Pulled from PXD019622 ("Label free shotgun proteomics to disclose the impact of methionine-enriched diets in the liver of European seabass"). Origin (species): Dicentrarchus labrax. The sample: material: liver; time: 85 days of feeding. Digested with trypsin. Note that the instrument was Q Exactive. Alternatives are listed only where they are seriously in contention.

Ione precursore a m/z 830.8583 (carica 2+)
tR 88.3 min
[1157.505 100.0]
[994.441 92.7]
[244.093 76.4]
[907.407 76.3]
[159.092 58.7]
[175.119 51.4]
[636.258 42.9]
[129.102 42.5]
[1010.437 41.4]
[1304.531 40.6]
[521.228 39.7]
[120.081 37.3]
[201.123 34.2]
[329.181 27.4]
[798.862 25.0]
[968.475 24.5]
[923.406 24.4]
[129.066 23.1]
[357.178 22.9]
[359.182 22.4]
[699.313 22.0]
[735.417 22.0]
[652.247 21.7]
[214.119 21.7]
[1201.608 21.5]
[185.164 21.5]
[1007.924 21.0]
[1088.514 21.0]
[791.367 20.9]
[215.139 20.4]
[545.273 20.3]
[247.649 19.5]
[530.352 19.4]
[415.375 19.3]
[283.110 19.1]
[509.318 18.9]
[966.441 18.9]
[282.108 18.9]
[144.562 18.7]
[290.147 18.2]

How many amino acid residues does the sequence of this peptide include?
A total of 14 residues.

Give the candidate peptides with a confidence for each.
GADIM(+15.99)YSGTIDC(+57.02)WR
Reliability: 99%

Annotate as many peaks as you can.
1157.505  y9
994.441  y8
244.093  b3
907.407  y7
159.092  imm(W)
175.119  y1
636.258  y4
1304.531  y10
521.228  y3
329.181  a4
798.862  precursor-CH4SO 2+
129.066  b2
357.178  b4
215.139  int. TI

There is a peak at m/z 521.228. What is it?
What appears at m/z 521.228 is y3, namely the last 3 residues (CWR), charge 1+.